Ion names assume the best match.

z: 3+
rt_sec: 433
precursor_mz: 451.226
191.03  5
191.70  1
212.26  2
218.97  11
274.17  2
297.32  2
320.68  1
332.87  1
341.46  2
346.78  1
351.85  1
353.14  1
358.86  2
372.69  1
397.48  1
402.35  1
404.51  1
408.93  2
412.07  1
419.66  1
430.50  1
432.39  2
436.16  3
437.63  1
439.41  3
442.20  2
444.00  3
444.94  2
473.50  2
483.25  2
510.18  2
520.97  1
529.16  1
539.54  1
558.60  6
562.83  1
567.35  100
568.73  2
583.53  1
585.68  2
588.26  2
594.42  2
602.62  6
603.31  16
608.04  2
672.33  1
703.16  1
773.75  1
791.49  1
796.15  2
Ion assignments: 588.26: y6, 567.35: y12++, 218.97: b2, 191.03: a2
Interpretation: FAGGTKSDAANNAK
Confidence: very strong, 99%
Lower-ranked matches: none close
PTMs: none
Matched intensity: 55%
Bond coverage: 2 of 13
Species: Trichococcus patagoniensis
Measured neutral mass: 1350.656 Da
Residues whose order the peaks leave open: F1-A2, G3-D8, A9-K14

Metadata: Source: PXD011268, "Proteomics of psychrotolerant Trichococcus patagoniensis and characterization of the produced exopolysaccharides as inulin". The biological material was derived from Trichococcus patagoniensis. Sample details: strain: DSM 18806T; material: cells; treatment: growth at 30 °C; extract: French press lysate, in-gel tryptic digest; fraction: gel slice d. Digestion protease: trypsin. Tandem mass spectra were obtained on LTQ Orbitrap by means of CID fragmentation. Fragment tolerance: 0.5 m/z.